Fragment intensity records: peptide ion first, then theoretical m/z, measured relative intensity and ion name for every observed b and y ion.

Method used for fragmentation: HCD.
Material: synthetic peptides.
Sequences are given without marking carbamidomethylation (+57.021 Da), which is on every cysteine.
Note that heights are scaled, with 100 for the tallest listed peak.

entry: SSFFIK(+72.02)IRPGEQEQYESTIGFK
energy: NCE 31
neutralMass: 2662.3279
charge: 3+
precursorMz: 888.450
147.113 / 73 = y1
175.071 / 19 = b2
294.181 / 13 = y2
322.140 / 77 = b3
351.203 / 45 = y3
391.208 / 2 = y7 2+
464.287 / 60 = y4
469.208 / 27 = b4
526.300 / 3 = b8 2+
565.334 / 24 = y5
582.292 / 28 = b5
652.366 / 15 = y6
665.320 / 12 = y11 2+
758.352 / 6 = y13 2+
781.409 / 26 = y7
782.408 / 6 = b6
806.878 / 7 = y14 2+
860.439 / 2 = b14 2+
884.929 / 32 = y15 2+
941.471 / 53 = y16 2+
941.970 / 100 = b15 2+
944.472 / 23 = y8
1006.492 / 9 = b16 2+
1041.529 / 88 = y17 2+
1051.594 / 27 = b8
1072.531 / 1 = y9
1098.071 / 55 = y18 2+
1157.073 / 4 = b19 2+
1171.605 / 23 = y19 2+
1201.573 / 3 = y10
1288.655 / 4 = y21 2+
1329.632 / 2 = y11
1334.710 / 4 = b11
1458.675 / 4 = y12
1612.749 / 12 = y14

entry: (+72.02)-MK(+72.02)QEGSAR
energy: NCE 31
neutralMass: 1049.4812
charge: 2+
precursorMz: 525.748
175.119 / 43 = y1
204.069 / 18 = b1
246.156 / 16 = y2
324.159 / 3 = y6 2+
331.147 / 4 = b4 2+
333.188 / 8 = y3
359.657 / 2 = b5 2+
390.210 / 51 = y4
404.185 / 29 = b2
424.217 / 21 = y7 2+
519.252 / 70 = y5
532.244 / 4 = b3
647.311 / 100 = y6
661.286 / 3 = b4
847.427 / 29 = y7

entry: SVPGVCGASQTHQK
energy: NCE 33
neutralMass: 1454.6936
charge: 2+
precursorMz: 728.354
147.113 / 4 = y1
187.108 / 2 = b2
275.171 / 5 = y2
412.230 / 5 = y3
508.733 / 4 = y9 2+
586.777 / 4 = y11 2+
635.304 / 100 = y12 2+
641.337 / 4 = y5
856.427 / 13 = y8
1016.458 / 21 = y9
1115.526 / 3 = y10
1172.548 / 8 = y11
1269.600 / 11 = y12

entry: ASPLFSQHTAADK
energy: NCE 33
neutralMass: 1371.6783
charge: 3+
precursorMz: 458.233
147.113 / 84 = y1
159.076 / 78 = b2
167.092 / 5 = y3 2+
256.129 / 5 = b3
262.140 / 48 = y2
321.664 / 21 = y6 2+
333.177 / 40 = y3
369.213 / 7 = b4
404.214 / 52 = y4
429.209 / 46 = y8 2+
502.743 / 100 = y9 2+
505.262 / 71 = y5
559.285 / 37 = y10 2+
607.812 / 15 = y11 2+
642.321 / 68 = y6
770.379 / 19 = y7
857.411 / 95 = y8
1004.480 / 71 = y9
1117.564 / 17 = y10

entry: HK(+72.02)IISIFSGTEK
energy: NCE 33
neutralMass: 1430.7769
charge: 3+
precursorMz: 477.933
147.113 / 35 = y1
276.155 / 8 = y2
282.679 / 4 = b4 2+
326.195 / 19 = b5 2+
334.666 / 4 = y6 2+
338.182 / 93 = b2
377.203 / 10 = y3
434.225 / 33 = y4
451.266 / 57 = b3
521.257 / 100 = y5
564.350 / 32 = b4
651.382 / 41 = b5
668.325 / 99 = y6
764.466 / 14 = b6
781.409 / 14 = y7
868.441 / 13 = y8

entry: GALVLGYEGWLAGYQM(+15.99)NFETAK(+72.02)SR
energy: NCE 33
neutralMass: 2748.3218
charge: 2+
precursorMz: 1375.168
175.119 / 38 = y1
242.150 / 100 = b3
262.151 / 35 = y2
341.218 / 51 = b4
462.267 / 21 = y3
533.304 / 24 = y4
634.352 / 34 = y5
763.394 / 22 = y6
910.463 / 15 = y7
1024.506 / 30 = y8
1462.663 / 11 = y11
1519.685 / 38 = y12
1590.722 / 35 = y13
1703.806 / 12 = y14

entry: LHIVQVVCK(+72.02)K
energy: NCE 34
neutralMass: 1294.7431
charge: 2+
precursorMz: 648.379
147.113 / 19 = y1
251.150 / 100 = b2
347.229 / 14 = y2
364.234 / 39 = b3
463.303 / 3 = b4
591.361 / 5 = b5
606.328 / 4 = y4
690.430 / 5 = b6
705.396 / 24 = y5

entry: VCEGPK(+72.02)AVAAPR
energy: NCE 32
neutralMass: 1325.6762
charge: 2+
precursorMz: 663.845
175.119 / 100 = y1
260.106 / 14 = b2
343.209 / 45 = y3
392.737 / 2 = y7 2+
414.246 / 30 = y4
441.264 / 23 = y8 2+
446.170 / 13 = b4
469.775 / 4 = y9 2+
513.314 / 20 = y5
576.790 / 14 = b11 2+
584.352 / 32 = y6
743.339 / 8 = b6
784.468 / 8 = y7
881.520 / 11 = y8
913.445 / 2 = b8
938.542 / 17 = y9
1067.584 / 40 = y10

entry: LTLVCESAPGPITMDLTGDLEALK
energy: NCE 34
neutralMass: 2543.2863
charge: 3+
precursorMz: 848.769
147.113 / 28 = y1
215.139 / 33 = b2
260.197 / 26 = y2
328.223 / 18 = b3
331.234 / 46 = y3
427.292 / 15 = b4
460.277 / 24 = y4
573.361 / 38 = y5
587.322 / 6 = b5
688.388 / 20 = y6
716.365 / 8 = b6
745.409 / 98 = y7
803.397 / 6 = b7
835.937 / 11 = y16 2+
846.457 / 100 = y8
874.434 / 25 = b8
959.541 / 46 = y9
1028.508 / 23 = b10
1074.568 / 73 = y10
1205.608 / 32 = y11
1238.645 / 3 = b12
1306.656 / 55 = y12
1419.740 / 5 = y13
1516.793 / 3 = y14
1573.814 / 3 = y15
1670.867 / 5 = y16

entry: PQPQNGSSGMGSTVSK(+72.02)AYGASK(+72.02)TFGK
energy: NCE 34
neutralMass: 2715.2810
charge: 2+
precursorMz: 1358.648
147.113 / 12 = y1
204.134 / 29 = y2
226.119 / 100 = b2
351.203 / 34 = y3
451.230 / 11 = b4
452.250 / 70 = y4
652.366 / 32 = y5
739.398 / 49 = y6
810.436 / 23 = y7
867.457 / 75 = y8
1030.520 / 70 = y9
1101.557 / 57 = y10
1246.092 / 41 = y24 2+
1301.674 / 17 = y11
1328.590 / 11 = b14
1388.706 / 65 = y12
1487.774 / 14 = y13
1732.875 / 12 = y16

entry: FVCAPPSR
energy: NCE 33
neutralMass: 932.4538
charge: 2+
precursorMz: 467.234
175.119 / 54 = y1
228.632 / 17 = y4 2+
247.144 / 24 = b2
262.151 / 7 = y2
359.204 / 14 = y3
456.257 / 100 = y4
527.294 / 44 = y5
687.324 / 69 = y6

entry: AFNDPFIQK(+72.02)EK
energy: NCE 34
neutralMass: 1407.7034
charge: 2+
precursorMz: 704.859
147.113 / 13 = y1
219.113 / 31 = b2
276.155 / 4 = y2
333.156 / 7 = b3
448.183 / 9 = b4
476.271 / 29 = y3
481.271 / 22 = y7 2+
604.330 / 27 = y4
717.414 / 33 = y5
805.388 / 2 = b7
864.483 / 19 = y6
961.535 / 100 = y7
1076.562 / 12 = y8
1190.605 / 17 = y9

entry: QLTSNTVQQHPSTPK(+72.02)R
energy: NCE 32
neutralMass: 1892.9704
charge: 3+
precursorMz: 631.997
175.119 / 38 = y1
242.150 / 20 = b2
287.171 / 1 = y4 2+
343.198 / 22 = b3
375.235 / 2 = y2
379.214 / 7 = y6 2+
430.230 / 7 = b4
447.743 / 4 = y7 2+
472.288 / 27 = y3
511.773 / 2 = y8 2+
573.336 / 13 = y4
575.802 / 15 = y9 2+
625.336 / 33 = y10 2+
660.367 / 7 = y5
675.860 / 23 = y11 2+
732.881 / 19 = y12 2+
757.420 / 100 = y6
760.379 / 4 = b14 2+
826.921 / 60 = y14 2+
872.447 / 1 = b8
883.463 / 7 = y15 2+
894.479 / 25 = y7
1000.506 / 1 = b9
1022.538 / 6 = y8
1150.596 / 9 = y9
1249.665 / 5 = y10